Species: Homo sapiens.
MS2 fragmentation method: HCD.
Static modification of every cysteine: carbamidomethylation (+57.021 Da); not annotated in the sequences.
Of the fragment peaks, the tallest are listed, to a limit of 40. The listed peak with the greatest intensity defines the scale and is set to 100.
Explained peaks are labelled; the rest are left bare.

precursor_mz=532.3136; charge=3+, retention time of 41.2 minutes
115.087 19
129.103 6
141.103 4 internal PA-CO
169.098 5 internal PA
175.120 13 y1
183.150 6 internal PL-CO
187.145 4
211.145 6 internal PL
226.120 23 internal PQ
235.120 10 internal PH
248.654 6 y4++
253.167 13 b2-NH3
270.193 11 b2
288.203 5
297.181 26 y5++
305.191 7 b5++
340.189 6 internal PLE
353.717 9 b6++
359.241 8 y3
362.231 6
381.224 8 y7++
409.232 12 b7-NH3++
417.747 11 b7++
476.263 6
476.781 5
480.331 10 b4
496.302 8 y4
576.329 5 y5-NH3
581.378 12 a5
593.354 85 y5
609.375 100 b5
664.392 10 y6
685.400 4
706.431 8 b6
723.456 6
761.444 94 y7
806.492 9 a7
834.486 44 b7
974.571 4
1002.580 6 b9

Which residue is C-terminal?
R, that is, arginine.

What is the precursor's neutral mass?
That works out to 1593.919 Da: (m/z − 1.00728) × 3.

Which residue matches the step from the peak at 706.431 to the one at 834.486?
Delta = 128.055; match: glutamine (Q) (residue mass 128.059).

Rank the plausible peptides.
#1 IRPLEPQPAPHLAR - firm

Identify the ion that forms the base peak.
m/z 609.375 is due to b5, that is, the first 5 residues (IRPLE), charge 1+.